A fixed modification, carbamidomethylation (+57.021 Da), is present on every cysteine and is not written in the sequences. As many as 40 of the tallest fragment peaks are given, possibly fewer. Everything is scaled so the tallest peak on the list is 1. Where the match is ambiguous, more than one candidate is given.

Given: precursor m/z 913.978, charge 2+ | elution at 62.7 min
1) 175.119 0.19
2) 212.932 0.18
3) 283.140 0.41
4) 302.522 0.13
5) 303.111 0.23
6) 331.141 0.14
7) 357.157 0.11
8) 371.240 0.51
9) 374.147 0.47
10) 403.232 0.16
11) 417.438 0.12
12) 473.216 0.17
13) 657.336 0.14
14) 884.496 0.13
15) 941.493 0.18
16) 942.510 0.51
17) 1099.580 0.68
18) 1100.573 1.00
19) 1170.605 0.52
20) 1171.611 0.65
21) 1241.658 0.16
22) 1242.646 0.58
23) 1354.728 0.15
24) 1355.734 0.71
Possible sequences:
  AACAVLAAGTGPVAVDVER | almost certain, 99%
Modifications: only the fixed ones
Elemental formula: C77H131N23O26S
Calculated mass: 1825.9356 Da
Intensity explained: 47%
Measured neutral mass: 1825.941 Da
Residues whose order the peaks leave open: A1-C3, G9-T10, G11-D16, V17-E18
Fragment assignments: 175.119 = y1; 303.111 = b3; 331.141 = int(CAV); 374.147 = b4; 403.232 = y3; 473.216 = b5; 657.336 = b7; 941.493 = y9; 1099.580 = y11; 1170.605 = y12; 1171.611 = y12 iso1; 1241.658 = y13; 1354.728 = y14

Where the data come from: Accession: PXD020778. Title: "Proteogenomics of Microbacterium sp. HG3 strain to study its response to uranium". The sample is from Microbacterium sp. Recorded for this sample: strain: HG3. The proteins were cleaved with trypsin. Note that the instrument was Q Exactive HF.